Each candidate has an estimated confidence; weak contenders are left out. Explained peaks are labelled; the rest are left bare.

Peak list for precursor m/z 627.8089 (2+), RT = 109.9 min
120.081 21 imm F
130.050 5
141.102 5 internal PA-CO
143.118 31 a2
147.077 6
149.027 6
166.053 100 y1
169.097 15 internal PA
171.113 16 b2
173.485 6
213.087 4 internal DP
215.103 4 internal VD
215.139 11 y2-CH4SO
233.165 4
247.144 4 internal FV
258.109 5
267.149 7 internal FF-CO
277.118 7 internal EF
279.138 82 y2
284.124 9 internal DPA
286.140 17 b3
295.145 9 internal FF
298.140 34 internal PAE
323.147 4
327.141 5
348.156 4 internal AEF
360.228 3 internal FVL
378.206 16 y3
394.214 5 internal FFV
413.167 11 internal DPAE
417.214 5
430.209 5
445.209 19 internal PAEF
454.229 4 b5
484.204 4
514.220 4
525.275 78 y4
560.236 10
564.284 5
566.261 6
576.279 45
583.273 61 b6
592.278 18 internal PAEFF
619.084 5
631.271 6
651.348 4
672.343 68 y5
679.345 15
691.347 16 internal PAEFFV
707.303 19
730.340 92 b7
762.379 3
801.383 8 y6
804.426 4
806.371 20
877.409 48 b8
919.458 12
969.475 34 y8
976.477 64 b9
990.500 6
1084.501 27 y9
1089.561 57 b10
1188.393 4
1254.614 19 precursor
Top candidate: AVDPAEFFVLM(+15.99)
Reliability: firm
PTMs: oxidation on M11 | Molecular formula: C59H87N11O17S | Calculated mass: 1253.6002 Da | Mass error: +2.4 ppm | Bond coverage: 8 of 10 | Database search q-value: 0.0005 | Measured neutral mass: 1253.603 Da | Order not shown by the fragments: A1-V2, P4-A5

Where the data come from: The sample was taken from Homo sapiens. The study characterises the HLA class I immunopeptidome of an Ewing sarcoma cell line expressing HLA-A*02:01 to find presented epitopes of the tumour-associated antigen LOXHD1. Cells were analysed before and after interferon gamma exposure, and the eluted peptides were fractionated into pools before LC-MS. Experimental condition: run type: fraction series; strain: SK-N-MC expressing HLA-A*02:01; material: cells; health: Ewing sarcoma; treatment: untreated; extract: HLA class I peptides (bb7.2 immunoprecipitation); fraction: 8. No enzymatic digestion preceded the measurement of these peptides. Acquisition instrument: Orbitrap Fusion.